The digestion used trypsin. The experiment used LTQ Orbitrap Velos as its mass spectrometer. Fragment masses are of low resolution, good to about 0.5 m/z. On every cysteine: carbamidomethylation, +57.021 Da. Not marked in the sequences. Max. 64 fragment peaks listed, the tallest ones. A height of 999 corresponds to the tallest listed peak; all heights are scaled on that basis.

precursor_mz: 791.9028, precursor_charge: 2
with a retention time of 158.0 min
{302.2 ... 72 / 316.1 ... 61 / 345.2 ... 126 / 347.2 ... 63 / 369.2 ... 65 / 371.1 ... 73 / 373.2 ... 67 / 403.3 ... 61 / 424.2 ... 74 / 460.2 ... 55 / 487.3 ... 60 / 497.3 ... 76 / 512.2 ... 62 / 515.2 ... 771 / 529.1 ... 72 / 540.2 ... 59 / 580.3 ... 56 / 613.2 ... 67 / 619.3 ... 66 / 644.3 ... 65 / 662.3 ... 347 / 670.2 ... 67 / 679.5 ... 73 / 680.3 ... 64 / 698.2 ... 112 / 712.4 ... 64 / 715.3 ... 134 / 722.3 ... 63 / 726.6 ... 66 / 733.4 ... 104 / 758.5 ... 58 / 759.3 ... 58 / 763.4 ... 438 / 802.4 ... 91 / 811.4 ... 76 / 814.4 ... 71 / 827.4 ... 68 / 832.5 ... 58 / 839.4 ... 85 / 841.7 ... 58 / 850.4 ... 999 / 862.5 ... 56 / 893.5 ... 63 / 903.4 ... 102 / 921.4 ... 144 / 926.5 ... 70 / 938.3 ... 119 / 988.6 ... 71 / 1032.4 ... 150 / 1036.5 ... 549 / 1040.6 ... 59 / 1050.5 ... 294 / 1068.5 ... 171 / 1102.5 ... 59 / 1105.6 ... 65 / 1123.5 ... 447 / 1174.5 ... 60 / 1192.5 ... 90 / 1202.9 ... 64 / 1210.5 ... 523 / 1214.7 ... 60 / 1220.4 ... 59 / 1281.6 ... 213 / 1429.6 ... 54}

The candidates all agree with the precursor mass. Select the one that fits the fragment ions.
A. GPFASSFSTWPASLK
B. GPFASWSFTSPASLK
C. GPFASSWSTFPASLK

Answer: C (GPFASSWSTFPASLK). Compare the matched b and y ions: 13 for A, 13 for B and 16 for C.

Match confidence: 0.99
Interpreted peaks: {"302.2": "b3", "345.2": "a4", "347.2": "y3", "373.2": "b4", "460.2": "b5", "497.3": "y5-H2O", "515.2": "y5", "529.1": "b6-H2O", "644.3": "y6-H2O", "662.3": "y6", "715.3": "b7-H2O or y13++", "733.4": "b7", "763.4": "y7", "802.4": "b8-H2O", "850.4": "y8", "903.4": "b9-H2O", "921.4": "b9", "1036.5": "y9", "1050.5": "b10-H2O", "1068.5": "b10", "1105.6": "y10-H2O", "1123.5": "y10", "1192.5": "y11-H2O", "1210.5": "y11", "1281.6": "y12"}